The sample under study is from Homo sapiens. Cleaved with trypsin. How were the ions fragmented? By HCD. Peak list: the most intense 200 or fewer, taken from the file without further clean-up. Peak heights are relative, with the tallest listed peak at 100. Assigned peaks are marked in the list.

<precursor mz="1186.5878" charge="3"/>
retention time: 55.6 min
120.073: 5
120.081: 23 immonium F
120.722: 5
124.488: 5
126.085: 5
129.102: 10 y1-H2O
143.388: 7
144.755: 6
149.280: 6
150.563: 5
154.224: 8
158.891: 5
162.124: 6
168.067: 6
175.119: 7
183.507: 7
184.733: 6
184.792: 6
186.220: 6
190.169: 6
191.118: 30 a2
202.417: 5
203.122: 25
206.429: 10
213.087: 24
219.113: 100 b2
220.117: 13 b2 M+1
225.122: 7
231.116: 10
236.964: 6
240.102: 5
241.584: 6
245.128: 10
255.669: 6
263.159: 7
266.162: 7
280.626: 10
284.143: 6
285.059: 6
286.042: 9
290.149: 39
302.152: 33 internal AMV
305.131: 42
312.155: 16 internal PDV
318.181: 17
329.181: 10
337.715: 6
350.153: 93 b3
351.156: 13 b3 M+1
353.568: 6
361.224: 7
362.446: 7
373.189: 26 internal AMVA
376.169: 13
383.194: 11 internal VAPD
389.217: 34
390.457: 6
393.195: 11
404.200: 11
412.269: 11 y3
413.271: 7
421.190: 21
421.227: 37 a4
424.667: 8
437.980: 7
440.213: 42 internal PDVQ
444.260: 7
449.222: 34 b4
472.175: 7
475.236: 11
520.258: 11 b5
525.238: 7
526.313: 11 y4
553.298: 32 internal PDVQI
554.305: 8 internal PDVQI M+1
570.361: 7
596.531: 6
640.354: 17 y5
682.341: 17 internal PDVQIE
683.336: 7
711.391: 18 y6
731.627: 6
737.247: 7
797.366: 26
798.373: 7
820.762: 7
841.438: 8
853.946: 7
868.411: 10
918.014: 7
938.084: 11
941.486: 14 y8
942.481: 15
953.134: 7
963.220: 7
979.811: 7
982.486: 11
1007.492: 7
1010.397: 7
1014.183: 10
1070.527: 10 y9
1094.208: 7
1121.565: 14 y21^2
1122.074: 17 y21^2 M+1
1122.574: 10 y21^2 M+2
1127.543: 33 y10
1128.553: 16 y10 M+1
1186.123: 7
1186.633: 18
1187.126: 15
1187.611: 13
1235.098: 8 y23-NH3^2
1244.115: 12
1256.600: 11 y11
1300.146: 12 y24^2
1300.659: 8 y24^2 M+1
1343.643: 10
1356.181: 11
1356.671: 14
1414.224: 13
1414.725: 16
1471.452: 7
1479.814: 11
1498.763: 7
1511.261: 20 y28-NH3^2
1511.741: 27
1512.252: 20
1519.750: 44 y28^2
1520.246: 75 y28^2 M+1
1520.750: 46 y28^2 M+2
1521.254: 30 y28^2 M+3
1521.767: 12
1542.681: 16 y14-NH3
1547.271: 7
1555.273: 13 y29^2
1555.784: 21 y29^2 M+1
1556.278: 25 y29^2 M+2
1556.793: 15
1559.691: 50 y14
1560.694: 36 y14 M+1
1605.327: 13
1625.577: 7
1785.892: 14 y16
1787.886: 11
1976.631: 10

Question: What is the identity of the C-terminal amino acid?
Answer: The residue is lysine (K).

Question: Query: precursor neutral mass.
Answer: 3556.742 Da. Working: subtract the proton mass 1.00728 from the m/z, then multiply by 3.

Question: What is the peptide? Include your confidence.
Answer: FAMVAPDVQIEDGKGTILISSEEGETEANNHKK (confidence 99%)

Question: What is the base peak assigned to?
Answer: It is b2 at m/z 219.113: the first 2 residues (FA), charge 1+.

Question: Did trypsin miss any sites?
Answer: No cut occurred after K14 and K32, so the count is 2.